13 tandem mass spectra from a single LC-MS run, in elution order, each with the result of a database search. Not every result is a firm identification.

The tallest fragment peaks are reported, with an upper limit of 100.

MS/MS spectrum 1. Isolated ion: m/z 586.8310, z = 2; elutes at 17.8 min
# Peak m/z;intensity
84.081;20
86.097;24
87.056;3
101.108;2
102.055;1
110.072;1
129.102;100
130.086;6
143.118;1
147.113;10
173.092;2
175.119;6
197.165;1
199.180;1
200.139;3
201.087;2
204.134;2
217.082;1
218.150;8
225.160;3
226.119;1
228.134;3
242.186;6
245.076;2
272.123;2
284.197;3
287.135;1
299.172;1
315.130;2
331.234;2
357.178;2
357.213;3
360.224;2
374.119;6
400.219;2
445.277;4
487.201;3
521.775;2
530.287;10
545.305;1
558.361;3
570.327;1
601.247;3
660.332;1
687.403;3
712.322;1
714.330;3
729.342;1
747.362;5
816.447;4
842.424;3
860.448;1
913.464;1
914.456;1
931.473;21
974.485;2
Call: LKDQ[Deamidated]EINIAK (firm)
Error: +2.2 ppm
Order not fixed by the main ion series: none
Annotated peaks:
147.11 y1
218.15 y2
331.23 y3
445.28 y4
558.36 y5
687.40 y6
816.45 y7
931.47 y8
530.29 y9^2
242.19 b2
357.21 b3
842.42 b7
129.10 y1-H2O
130.09 y1-NH3
200.14 y2-H2O
913.46 y8-H2O
521.78 y9-NH3^2
225.16 b2-NH3
299.17 internal NIA
357.18 internal EIN
374.12 internal DQ[Deamidated]E
487.20 internal DQ[Deamidated]EI
84.08 Imm-K-NH3
86.10 Imm-L/I
87.06 Imm-N
101.11 Imm-K
102.06 Imm-E

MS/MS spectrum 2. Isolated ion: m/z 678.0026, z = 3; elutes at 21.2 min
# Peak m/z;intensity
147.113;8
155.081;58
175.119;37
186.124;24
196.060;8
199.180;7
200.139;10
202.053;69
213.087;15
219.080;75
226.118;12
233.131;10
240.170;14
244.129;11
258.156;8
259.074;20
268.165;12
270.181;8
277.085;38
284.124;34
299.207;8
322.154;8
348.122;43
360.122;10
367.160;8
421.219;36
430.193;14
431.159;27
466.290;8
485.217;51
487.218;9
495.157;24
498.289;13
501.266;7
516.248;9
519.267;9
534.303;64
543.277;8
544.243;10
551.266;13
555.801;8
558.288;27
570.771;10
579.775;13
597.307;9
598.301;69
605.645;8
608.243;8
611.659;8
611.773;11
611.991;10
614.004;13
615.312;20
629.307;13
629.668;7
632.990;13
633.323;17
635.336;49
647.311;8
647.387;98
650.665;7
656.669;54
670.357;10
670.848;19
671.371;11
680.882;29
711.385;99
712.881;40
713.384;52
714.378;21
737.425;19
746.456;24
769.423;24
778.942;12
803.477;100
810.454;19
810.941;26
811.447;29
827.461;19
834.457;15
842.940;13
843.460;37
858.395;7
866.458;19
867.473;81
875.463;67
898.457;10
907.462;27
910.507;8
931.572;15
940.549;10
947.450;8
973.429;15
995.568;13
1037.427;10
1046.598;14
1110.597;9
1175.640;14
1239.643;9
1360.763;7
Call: AMEM[Dioxidation]IGKEDKGVLLYM[Oxidation]R (fair); AM[Dioxidation]EMIGKEDKGVLLYM[Oxidation]R (speculative)
Too few site-determining ions to place the modification firmly.
Annotated peaks, assuming the first:
175.12 y1
322.15 y2
485.22 y3
598.30 y4
711.39 y5
810.45 y6
867.47 y7
995.57 y8
498.29 y8^2
1110.60 y9
555.80 y9^2
1239.64 y10
712.88 y12^2
769.42 y13^2
495.16 b4
608.24 b5
1037.43 b9
611.77 b11^2
258.16 y2-CH4SO
421.22 y3-CH4SO
534.30 y4-CH4SO
647.39 y5-CH4SO
746.46 y6-CH4SO
803.48 y7-CH4SO
931.57 y8-CH4SO
466.29 y8-CH4SO^2
1046.60 y9-CH4SO
1175.64 y10-CH4SO
1360.76 y12-CH4SO
680.88 y12-CH4SO^2
737.43 y13-CH4SO^2
656.67 prec-CH4SO^3
270.18 internal GVL
299.21 internal IGK
430.19 internal GKED
501.27 internal KEDK
713.38 y12^2 iso1

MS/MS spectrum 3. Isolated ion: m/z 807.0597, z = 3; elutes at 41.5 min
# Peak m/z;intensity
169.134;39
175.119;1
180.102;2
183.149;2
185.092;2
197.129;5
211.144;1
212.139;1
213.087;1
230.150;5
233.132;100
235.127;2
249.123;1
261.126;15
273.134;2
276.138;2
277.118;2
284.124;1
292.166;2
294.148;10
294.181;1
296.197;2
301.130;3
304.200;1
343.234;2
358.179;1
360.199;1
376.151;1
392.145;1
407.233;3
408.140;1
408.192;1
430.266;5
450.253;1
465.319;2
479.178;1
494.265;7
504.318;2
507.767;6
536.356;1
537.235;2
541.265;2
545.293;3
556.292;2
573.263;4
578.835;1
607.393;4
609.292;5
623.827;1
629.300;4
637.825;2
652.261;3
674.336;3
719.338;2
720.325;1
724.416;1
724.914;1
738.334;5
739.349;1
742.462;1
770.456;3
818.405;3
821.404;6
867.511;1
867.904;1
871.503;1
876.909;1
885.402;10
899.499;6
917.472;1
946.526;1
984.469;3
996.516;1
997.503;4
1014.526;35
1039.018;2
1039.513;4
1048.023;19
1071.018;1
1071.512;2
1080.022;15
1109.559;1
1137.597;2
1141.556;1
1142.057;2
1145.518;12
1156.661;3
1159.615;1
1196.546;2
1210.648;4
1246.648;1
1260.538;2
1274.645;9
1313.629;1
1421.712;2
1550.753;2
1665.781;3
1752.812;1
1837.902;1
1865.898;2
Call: MLPVVK[Carbamidomethyl]AAYEDPYFEDSLM[Oxidation]K (fair)
Annotated peaks:
294.15 y2
407.23 y3
494.27 y4
609.29 y5
738.33 y6
885.40 y7
1145.52 y9
573.26 y9^2
1260.54 y10
867.51 b8
1159.62 b10
1274.65 b11
637.83 b11^2
230.15 y2-CH4SO
276.14 y2-H2O
277.12 y2-NH3
343.23 y3-CH4SO
430.27 y4-CH4SO
545.29 y5-CH4SO
674.34 y6-CH4SO
720.33 y6-H2O
821.40 y7-CH4SO
984.47 y8-CH4SO
541.27 y9-CH4SO^2
1196.55 y10-CH4SO
1246.65 a11

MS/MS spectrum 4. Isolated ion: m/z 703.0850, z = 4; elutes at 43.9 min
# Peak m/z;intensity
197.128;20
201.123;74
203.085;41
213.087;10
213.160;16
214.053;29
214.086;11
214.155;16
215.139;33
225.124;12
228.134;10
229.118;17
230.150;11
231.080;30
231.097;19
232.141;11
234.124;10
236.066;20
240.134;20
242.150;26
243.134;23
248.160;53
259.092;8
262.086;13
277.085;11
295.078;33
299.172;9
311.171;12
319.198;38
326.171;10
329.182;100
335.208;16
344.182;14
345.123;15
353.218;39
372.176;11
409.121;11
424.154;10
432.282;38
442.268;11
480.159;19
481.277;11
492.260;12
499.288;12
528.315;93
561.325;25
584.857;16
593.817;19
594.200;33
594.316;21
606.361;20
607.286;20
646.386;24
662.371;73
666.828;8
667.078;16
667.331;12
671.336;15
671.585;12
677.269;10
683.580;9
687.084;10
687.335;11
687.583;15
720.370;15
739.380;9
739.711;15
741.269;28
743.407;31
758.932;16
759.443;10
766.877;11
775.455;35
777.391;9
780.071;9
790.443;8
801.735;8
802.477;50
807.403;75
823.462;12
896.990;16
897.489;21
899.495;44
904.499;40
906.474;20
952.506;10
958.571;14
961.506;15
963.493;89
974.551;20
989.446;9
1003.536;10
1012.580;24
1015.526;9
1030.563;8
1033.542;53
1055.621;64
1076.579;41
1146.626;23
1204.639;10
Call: M[Dioxidation]MNANFM[Oxidation]EFEKNKLEELTELATK (tentative); MM[Dioxidation]NANFM[Oxidation]EFEKNKLEELTELATK (speculative)
Too few site-determining ions to place the modification firmly.
Annotated peaks, assuming the first:
248.16 y2
319.20 y3
432.28 y4
561.33 y5
662.37 y6
775.46 y7
904.50 y8
1033.54 y9
1146.63 y10
758.93 y13^2
823.46 y14^2
896.99 y15^2
961.51 y16^2
739.38 y18^3
777.39 y19^3
295.08 b2
409.12 b3
480.16 b4
594.20 b5
741.27 b6
230.15 y2-H2O
1015.53 y9-H2O
952.51 y16-H2O^2
687.08 prec-CH4SO^4
326.17 internal ELT-H2O
344.18 internal ELT
372.18 internal LEE
424.15 internal FM[Oxidation]E
687.34 prec-CH4SO^4 iso1
687.58 prec-CH4SO^4 iso2
739.71 y18^3 iso1
897.49 y15^2 iso1

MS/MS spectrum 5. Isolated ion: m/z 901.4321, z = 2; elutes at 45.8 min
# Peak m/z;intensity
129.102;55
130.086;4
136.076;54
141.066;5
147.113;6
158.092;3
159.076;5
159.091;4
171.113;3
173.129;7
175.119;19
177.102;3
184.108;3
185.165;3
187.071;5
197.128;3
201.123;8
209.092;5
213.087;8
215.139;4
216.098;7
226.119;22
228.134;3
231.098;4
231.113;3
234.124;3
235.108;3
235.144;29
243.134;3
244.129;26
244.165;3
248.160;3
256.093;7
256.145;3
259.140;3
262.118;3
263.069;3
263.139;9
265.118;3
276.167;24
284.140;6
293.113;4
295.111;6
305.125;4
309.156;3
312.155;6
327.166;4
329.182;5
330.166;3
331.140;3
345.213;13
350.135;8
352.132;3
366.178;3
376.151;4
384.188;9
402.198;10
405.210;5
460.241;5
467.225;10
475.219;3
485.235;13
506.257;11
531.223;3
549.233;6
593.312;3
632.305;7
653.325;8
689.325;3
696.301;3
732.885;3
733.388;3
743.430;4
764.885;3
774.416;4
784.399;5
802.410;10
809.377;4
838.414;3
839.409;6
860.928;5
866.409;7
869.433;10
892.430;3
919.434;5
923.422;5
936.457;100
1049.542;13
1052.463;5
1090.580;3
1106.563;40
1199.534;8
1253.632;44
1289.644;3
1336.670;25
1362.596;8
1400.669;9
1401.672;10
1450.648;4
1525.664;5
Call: GEYVDM[Oxidation]FEAGIIDPTK as its M+1 isotope (tentative)
Annotated peaks:
147.11 y1
248.16 y2
345.21 y3
460.24 y4
743.43 y7
1090.58 y10
187.07 b2
350.14 b3
129.10 y1-H2O
130.09 y1-NH3
159.08 a2
136.08 Imm-Y

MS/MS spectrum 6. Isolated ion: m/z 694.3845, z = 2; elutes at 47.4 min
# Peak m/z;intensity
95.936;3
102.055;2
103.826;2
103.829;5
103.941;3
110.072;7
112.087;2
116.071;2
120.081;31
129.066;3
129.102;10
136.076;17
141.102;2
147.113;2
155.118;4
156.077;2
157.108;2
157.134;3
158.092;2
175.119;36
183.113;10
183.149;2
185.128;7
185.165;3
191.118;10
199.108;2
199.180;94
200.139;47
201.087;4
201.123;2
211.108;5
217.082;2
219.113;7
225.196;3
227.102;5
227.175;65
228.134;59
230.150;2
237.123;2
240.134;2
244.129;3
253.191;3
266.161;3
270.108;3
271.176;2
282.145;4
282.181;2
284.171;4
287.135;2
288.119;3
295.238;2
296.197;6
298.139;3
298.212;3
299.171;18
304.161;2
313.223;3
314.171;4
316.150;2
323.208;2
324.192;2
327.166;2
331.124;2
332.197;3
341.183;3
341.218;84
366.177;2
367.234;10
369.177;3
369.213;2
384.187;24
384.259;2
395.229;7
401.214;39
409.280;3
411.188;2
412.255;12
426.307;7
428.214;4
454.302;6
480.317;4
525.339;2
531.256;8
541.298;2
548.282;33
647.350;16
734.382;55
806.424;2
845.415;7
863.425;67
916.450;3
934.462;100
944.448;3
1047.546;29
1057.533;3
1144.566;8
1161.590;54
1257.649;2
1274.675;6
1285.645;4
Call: ILNLAESVFPER (fair)
Annotated peaks:
175.12 y1
304.16 y2
401.21 y3
548.28 y4
647.35 y5
734.38 y6
863.43 y7
934.46 y8
1047.55 y9
1161.59 y10
1274.68 y11
227.18 b2
341.22 b3
454.30 b4
525.34 b5
157.11 y1-H2O
158.09 y1-NH3
287.14 y2-NH3
384.19 y3-NH3
531.26 y4-NH3
845.42 y7-H2O
916.45 y8-H2O
1144.57 y10-NH3
1257.65 y11-NH3
323.21 b3-H2O
324.19 b3-NH3
199.18 a2
313.22 a3
426.31 a4
157.13 internal LA-CO
185.13 internal LA
199.11 internal PE-CO
200.14 internal LN-CO
201.09 internal AE
217.08 internal ES
227.10 internal PE
228.13 internal LN
270.11 internal AES-H2O
288.12 internal AES
298.14 internal ESV-H2O
299.17 internal NLA
314.17 internal LAE
316.15 internal ESV
412.26 internal LNLA
428.21 internal NLAE
102.06 Imm-E
112.09 Imm-R-NH3
120.08 Imm-F

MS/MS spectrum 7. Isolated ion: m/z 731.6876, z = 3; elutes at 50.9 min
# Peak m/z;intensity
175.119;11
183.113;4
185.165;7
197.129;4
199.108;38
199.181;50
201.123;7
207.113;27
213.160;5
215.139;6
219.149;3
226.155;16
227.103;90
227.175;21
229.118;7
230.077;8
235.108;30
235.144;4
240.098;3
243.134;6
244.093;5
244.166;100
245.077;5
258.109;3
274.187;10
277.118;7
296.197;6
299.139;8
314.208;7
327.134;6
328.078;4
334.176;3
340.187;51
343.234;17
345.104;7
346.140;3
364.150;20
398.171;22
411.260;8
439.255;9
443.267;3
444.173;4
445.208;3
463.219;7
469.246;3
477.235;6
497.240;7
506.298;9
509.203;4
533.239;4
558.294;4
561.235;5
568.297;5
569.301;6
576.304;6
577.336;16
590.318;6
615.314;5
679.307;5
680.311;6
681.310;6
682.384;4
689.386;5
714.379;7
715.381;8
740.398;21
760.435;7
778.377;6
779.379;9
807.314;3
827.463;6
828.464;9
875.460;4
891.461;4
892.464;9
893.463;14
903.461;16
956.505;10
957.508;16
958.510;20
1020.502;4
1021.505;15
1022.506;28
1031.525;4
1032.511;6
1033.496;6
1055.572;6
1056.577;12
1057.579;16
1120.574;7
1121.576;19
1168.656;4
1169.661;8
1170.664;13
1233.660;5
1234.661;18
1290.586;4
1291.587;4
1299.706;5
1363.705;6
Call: LISFEVDNDQQ[Deamidated]YYAYVPK (tentative); LISFEVDNDQ[Deamidated]QYYAYVPK (speculative); LISFEVDN[Deamidated]DQQYYAYVPK (speculative)
Too few site-determining ions to place the modification firmly.
Annotated peaks, assuming the first:
244.17 y2
343.23 y3
506.30 y4
577.34 y5
740.40 y6
903.46 y7
1032.51 y8
227.18 b2
314.21 b3
590.32 b5
689.39 b6
1290.59 b11
226.16 y2-H2O
296.20 b3-H2O
443.27 b4-H2O
199.18 a2
334.18 internal AYV
345.10 internal DND
346.14 internal SFE-H2O
364.15 internal SFE
398.17 internal YYA
444.17 internal VDND
463.22 internal SFEV
477.24 internal ISFE
497.24 internal YAYV
561.24 internal YYAY
1291.59 b11 iso1

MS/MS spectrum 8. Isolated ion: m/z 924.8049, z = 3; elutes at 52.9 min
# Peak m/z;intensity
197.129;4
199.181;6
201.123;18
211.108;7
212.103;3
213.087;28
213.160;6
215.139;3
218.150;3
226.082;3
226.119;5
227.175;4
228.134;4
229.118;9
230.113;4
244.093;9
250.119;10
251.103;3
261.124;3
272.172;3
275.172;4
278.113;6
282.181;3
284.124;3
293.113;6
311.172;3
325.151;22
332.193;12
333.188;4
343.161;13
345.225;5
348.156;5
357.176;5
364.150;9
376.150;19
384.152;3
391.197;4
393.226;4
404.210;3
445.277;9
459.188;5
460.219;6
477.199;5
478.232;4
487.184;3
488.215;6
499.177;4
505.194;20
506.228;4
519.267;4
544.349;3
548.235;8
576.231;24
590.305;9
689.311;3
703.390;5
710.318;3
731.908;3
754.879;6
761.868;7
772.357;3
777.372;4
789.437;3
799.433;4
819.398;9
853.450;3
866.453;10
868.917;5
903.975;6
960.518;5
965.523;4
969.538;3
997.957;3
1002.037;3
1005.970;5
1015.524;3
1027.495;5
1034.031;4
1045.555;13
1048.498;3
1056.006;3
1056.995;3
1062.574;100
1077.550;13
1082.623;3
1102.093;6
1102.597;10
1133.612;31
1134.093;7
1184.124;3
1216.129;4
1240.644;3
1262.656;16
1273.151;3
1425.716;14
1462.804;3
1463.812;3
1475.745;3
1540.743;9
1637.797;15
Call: EVNYLSM[Oxidation]LTENPQ[Deamidated]RPYYLVLGGAK (good)
Error: +3.2 ppm
Order not fixed by the main ion series: E1-V2, E10-N11, P12-L18, A23-K24
Annotated peaks:
218.15 y2
275.17 y3
332.19 y4
445.28 y5
544.35 y6
1462.80 y13
731.91 y13^2
853.45 y15^2
903.98 y16^2
960.52 y17^2
1034.03 y18^2
1077.55 y19^2
1134.09 y20^2
229.12 b2
343.16 b3
506.23 b4
1002.04 y18-CH4SO^2
1045.56 y19-CH4SO^2
1102.09 y20-CH4SO^2
211.11 b2-H2O
325.15 b3-H2O
488.22 b4-H2O
689.31 b6-NH3
201.12 a2
478.23 a4
228.13 internal LGG
348.16 internal LSM[Oxidation]
391.20 internal NYL
1102.60 y20-CH4SO^2 iso1
1463.81 y13 iso1

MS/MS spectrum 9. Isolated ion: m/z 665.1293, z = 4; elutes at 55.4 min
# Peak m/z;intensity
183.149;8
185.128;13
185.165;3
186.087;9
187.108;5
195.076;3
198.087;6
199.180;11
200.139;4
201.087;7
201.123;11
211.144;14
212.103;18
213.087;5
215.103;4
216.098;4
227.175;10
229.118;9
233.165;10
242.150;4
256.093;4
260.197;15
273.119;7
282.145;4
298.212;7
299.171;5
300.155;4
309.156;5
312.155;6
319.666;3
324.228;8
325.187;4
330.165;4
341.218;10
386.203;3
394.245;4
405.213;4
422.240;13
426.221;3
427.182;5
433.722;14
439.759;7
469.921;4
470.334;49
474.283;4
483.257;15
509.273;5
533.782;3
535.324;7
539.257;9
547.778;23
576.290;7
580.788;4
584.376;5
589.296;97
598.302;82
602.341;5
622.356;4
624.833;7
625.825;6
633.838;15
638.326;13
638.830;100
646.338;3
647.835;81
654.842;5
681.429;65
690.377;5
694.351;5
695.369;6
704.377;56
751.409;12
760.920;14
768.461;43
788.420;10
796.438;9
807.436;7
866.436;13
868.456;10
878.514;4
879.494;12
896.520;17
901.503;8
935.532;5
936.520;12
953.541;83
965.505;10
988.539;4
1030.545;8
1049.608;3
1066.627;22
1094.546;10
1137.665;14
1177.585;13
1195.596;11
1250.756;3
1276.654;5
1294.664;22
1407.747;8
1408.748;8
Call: not identified

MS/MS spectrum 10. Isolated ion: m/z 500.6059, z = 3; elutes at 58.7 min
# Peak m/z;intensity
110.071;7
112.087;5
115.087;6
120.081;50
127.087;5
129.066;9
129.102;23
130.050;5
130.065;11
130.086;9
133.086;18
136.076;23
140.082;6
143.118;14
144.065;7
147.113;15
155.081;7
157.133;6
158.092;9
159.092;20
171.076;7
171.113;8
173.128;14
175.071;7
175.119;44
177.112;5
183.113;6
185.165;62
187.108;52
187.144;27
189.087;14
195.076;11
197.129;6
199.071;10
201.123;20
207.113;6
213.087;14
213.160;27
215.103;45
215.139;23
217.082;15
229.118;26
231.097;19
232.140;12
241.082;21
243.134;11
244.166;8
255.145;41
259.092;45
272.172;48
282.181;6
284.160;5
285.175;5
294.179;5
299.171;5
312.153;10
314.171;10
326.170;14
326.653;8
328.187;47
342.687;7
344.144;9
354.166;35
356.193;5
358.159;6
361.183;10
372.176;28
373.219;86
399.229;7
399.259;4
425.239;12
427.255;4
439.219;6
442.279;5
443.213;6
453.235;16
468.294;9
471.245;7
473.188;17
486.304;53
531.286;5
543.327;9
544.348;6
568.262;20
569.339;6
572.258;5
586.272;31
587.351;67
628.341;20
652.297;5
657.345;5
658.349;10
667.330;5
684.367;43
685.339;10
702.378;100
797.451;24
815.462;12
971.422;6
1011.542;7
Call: EQ[Deamidated]LVDVLDTLTPR (firm)
Error: +5.3 ppm
Order not fixed by the main ion series: E1-Q2
Annotated peaks:
175.12 y1
272.17 y2
373.22 y3
486.30 y4
587.35 y5
294.18 y5^2
702.38 y6
815.46 y7
259.09 b2
372.18 b3
471.25 b4
586.27 b5
685.34 b6
158.09 y1-NH3
255.15 y2-NH3
356.19 y3-NH3
468.29 y4-H2O
569.34 y5-H2O
285.18 y5-H2O^2
684.37 y6-H2O
342.69 y6-H2O^2
797.45 y7-H2O
399.23 y7-H2O^2
1011.54 y9-H2O
241.08 b2-H2O
354.17 b3-H2O
453.24 b4-H2O
568.26 b5-H2O
667.33 b6-H2O
231.10 a2
657.35 a6
185.17 internal LV-CO
187.11 internal VD-CO
187.14 internal TL-CO
189.09 internal DT-CO
197.13 internal TL-H2O
199.07 internal DT-H2O
201.12 internal LD-CO
213.16 internal LV
215.10 internal VD
215.14 internal TL
217.08 internal DT
229.12 internal LD
243.13 internal Q[Deamidated]L
314.17 internal VDV
328.19 internal LVD
427.26 internal LVDV
443.21 internal DVLD
112.09 Imm-R-NH3

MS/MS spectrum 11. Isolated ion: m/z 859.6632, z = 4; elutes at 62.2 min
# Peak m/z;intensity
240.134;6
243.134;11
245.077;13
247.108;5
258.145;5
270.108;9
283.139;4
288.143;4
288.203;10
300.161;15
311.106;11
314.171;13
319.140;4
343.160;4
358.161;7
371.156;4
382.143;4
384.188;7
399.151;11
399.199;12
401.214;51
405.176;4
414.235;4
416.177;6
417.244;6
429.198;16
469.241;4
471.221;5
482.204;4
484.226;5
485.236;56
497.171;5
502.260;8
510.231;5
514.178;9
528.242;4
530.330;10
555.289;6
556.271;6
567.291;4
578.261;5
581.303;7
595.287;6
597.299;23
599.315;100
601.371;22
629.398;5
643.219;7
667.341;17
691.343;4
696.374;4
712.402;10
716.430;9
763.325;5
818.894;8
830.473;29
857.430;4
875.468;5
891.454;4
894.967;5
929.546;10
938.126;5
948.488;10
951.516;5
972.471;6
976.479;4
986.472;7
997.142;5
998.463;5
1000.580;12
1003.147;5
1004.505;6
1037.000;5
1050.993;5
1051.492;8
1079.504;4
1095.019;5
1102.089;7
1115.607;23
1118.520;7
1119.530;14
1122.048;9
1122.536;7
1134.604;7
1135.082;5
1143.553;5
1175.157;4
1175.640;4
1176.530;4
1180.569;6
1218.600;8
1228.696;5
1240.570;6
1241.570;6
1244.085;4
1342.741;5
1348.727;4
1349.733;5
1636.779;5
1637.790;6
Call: unassigned

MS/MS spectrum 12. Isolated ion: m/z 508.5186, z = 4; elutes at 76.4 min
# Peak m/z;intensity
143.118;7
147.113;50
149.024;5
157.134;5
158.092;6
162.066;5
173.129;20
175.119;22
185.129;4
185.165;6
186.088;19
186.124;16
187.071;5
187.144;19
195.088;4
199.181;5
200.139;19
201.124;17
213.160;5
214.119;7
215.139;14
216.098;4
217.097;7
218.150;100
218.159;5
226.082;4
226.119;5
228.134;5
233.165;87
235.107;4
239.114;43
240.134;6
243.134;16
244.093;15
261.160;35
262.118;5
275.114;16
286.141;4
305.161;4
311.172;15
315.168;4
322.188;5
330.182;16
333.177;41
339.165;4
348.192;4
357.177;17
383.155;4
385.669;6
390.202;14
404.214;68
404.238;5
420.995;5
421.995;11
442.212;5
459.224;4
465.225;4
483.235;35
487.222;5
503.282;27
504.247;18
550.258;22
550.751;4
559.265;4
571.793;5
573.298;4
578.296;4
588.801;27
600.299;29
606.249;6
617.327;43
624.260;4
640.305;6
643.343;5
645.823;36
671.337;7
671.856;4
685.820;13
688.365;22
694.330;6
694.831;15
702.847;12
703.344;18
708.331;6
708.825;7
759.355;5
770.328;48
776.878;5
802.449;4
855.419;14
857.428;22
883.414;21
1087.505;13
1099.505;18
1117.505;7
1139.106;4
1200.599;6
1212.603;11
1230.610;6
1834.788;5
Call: FIENLEIFSLLANVADAK with an aluminium ion in place of three protons (+23.958 Da); the site is not settled (good)
Annotated peaks:
147.11 y1
218.15 y2
333.18 y3
404.21 y4
503.28 y5
688.37 y7
261.16 b2
390.20 b3
504.25 b4
617.33 b5
770.33 b6
883.41 b7
1117.51 b9
200.14 y2-H2O
201.12 y2-NH3
315.17 y3-H2O
671.34 y7-NH3
487.22 b4-NH3
600.30 b5-NH3
1099.51 b9-H2O
233.17 a2
855.42 a7
157.13 internal LA-CO
158.09 internal AN-CO
185.13 internal LA
186.09 internal AN
186.12 internal NV-CO
187.07 internal AD
214.12 internal NV
215.14 internal IE-CO
216.10 internal EN-CO
217.10 internal FS-H2O
226.08 internal EN-H2O
228.13 internal NL
235.11 internal FS
243.13 internal IE
244.09 internal EN
286.14 internal VAD
330.18 internal IFS-H2O
339.17 internal IEN-H2O
348.19 internal IFS
357.18 internal IEN

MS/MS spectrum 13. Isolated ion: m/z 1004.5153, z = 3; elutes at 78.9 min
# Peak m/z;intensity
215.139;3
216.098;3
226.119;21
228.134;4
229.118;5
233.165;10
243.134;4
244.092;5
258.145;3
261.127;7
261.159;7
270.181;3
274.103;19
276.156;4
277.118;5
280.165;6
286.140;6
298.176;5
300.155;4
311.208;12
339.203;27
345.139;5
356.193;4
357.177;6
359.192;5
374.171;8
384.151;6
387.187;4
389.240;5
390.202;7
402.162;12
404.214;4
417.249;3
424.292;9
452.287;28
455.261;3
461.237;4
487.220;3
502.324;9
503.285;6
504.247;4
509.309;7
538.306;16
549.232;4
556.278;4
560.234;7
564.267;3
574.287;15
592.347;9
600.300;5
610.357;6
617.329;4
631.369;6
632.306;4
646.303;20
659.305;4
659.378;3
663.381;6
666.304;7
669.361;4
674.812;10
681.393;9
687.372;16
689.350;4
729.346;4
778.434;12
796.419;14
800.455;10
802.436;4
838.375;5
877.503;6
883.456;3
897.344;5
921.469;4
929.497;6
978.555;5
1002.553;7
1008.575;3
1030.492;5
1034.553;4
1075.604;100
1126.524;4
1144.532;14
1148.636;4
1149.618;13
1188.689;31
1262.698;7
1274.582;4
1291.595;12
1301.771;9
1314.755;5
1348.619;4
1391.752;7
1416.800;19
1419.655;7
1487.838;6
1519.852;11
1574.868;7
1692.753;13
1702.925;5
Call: no confident match

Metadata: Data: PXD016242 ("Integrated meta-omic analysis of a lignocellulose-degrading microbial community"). Sample details: organism: SEM1b microbial consortium (Ruminiclostridium thermocellum, Coprothermobacter proteolyticus, Methanothermobacter thermautotrophicus and others); material: cells from culture; medium: spruce cellulose medium; time: 23 h. The peptides come from proteins digested with trypsin. Tandem mass spectra were obtained on Q Exactive by means of HCD fragmentation.